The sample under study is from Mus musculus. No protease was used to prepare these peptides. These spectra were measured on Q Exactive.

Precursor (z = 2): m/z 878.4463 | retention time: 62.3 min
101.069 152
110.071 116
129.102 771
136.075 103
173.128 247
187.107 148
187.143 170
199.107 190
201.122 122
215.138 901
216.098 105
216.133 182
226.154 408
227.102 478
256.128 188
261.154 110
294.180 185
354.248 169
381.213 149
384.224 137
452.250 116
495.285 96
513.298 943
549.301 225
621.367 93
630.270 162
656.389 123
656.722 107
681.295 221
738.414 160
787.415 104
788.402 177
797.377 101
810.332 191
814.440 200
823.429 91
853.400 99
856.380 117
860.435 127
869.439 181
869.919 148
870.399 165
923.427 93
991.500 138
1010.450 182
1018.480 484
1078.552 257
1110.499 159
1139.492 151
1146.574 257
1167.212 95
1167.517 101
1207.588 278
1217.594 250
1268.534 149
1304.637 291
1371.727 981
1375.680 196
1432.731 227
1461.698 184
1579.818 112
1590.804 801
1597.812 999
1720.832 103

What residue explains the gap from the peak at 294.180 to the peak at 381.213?
That is a gap of 87.033, so it matches serine (S) (residue mass 87.032).

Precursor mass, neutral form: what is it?
The m/z less the proton mass (1.00728), all multiplied by 2, is 1754.878 Da.

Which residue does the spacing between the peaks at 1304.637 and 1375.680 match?
The separation is 71.043, consistent with alanine (A) at residue mass 71.037.

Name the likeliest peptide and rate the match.
SAPEPKKPEENPASKF
Match probability: 0.99

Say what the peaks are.
256.13 [b3]; 294.18 [y2]; 354.25 [PKK internal]; 381.21 [y3]; 384.22 [PASK internal]; 452.25 [y4]; 549.30 [y5]; 738.41 [b7]; 869.44 [precursor-H2O^2]; 1018.48 [y9]; 1146.57 [y10]; 1207.59 [b11]; 1304.64 [b12]; 1371.73 [y12]; 1375.68 [b13]; 1579.82 [y14-H2O]; 1590.80 [b15]; 1597.81 [y14]

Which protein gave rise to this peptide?
Eukaryotic translation initiation factor 4B (Eif4b, Q8BGD9), residues 572 to 587.